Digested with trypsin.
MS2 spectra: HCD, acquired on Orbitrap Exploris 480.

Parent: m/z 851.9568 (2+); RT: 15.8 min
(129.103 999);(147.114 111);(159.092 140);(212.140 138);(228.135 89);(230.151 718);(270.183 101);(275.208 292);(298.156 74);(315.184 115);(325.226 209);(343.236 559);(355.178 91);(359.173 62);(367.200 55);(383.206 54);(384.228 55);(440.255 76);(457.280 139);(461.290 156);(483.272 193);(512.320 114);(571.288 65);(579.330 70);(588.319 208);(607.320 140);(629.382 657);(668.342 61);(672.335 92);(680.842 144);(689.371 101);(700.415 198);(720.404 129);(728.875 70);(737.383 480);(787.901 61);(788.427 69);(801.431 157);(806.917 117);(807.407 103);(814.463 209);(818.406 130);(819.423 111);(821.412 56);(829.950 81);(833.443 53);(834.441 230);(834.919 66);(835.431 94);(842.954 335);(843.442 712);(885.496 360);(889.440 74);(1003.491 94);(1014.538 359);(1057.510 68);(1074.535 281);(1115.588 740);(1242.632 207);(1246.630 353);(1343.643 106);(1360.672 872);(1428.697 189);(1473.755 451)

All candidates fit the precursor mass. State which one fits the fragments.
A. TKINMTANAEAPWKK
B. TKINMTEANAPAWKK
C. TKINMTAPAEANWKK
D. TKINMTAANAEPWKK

B = TKINMTEANAPAWKK.

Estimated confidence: 0.99
Peak assignments: y1-H2O at 129.103 | y12 at 1360.672 | y10 at 1115.588 | b2 at 230.151 | prec-NH3^2 at 843.442 | y5 at 629.382 | b3 at 343.236 | y13^2 at 737.383 | y13 at 1473.755 | y8 at 885.496 | y9 at 1014.538 | y11 at 1246.630 | prec-H2O^2 at 842.954 | y2 at 275.208 | b10 at 1074.535 | y7 at 814.463 | b3-H2O at 325.226 | b5 at 588.319 | b12 at 1242.632 | y6 at 700.415 | internal-PAWK at 483.272 | b13 at 1428.697 | y14^2 at 801.431 | y3 at 461.290 | y12^2 at 680.842 | imm. W at 159.092 | b4 at 457.280 | b2-H2O at 212.140 | b7 at 818.406 | internal-WK at 315.184 | y1 at 147.114 | y12-NH3 at 1343.643 | b6 at 689.371 | b9 at 1003.491 | b6-NH3 at 672.335 | internal-PAW at 355.178 | internal-IN at 228.135 | b4-NH3 at 440.255 | b8 at 889.440 | y13-NH3^2 at 728.875 | b10-NH3 at 1057.510 | b5-NH3 at 571.288